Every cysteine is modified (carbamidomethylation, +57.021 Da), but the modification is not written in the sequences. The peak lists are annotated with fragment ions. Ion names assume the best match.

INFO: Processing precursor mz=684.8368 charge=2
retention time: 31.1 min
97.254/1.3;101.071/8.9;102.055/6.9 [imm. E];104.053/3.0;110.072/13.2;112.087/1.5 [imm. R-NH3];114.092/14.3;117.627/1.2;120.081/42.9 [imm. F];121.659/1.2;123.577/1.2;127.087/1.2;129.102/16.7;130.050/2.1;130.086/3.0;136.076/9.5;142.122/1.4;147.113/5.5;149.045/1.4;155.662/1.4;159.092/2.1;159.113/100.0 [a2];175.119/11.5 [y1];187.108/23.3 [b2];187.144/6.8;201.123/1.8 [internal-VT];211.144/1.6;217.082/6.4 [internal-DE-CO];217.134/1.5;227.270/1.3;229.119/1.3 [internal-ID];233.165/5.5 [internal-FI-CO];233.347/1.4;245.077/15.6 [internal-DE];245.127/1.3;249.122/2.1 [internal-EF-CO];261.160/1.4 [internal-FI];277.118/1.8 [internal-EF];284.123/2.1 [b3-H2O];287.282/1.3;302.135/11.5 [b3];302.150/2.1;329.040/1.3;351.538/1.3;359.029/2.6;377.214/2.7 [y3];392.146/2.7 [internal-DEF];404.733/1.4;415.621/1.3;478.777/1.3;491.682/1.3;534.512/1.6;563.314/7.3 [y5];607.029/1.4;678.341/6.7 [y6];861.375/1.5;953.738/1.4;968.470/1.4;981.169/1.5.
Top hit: SVDEFIDSVTTR
Chance of being right: 0.98
Modified residues: none | Molecular formula: C58H93N15O23 | Theoretical neutral mass: 1367.6569 Da | Mass error: +1.6 ppm | Matched intensity: 67% | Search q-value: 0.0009 | Order taken from the database: S1-V2, E4-I6, S8-V9

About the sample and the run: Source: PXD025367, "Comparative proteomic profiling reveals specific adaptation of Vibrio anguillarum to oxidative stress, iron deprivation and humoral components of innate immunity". Organism of origin: Vibrio anguillarum. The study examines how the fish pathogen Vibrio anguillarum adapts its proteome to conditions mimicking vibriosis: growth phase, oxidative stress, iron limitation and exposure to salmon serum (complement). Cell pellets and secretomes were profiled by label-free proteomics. The peptides come from proteins digested with trypsin. Precursors were fragmented using HCD; instrument: Q Exactive.